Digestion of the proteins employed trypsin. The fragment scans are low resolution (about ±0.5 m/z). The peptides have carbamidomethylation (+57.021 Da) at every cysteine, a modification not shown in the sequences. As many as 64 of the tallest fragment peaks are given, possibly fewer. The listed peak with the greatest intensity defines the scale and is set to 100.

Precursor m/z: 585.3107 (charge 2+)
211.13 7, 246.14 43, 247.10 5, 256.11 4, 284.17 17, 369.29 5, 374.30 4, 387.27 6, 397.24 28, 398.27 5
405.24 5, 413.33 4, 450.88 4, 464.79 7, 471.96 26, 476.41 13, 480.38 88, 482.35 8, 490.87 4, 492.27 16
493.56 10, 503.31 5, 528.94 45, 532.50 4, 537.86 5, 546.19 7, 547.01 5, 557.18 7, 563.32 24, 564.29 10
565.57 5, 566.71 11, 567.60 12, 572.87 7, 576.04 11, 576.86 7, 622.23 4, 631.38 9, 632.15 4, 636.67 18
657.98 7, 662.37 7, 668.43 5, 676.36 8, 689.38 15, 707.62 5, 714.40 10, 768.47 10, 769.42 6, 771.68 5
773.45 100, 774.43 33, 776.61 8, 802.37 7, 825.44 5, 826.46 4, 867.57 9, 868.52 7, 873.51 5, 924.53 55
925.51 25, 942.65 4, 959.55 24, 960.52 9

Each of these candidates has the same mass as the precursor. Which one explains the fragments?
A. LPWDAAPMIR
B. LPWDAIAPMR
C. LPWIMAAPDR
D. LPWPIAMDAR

Select D (LPWPIAMDAR).

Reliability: 99%
Peak annotations: 246.14 [y2+ +AR], 492.27 [y4+ +MD], 563.32 [y5+ +A], 676.36 [y6+ +I], 773.45 [y7+ +P], 387.27 [y7++], 959.55 [y8+ +W], 480.38 [y8++], 528.94 [y9++ +P], 211.13 [b2+ +LP], 397.24 [b3+ +W], 924.53 [b8+], 546.19 [y5-NH3+], 476.41 [b4-H2O+], 369.29 [a3+], 398.27 [b3+ M+1], 564.29 [y5+ M+1], 774.43 [y7+ M+1], 925.51 [b8+ M+1], 960.52 [y8+ M+1]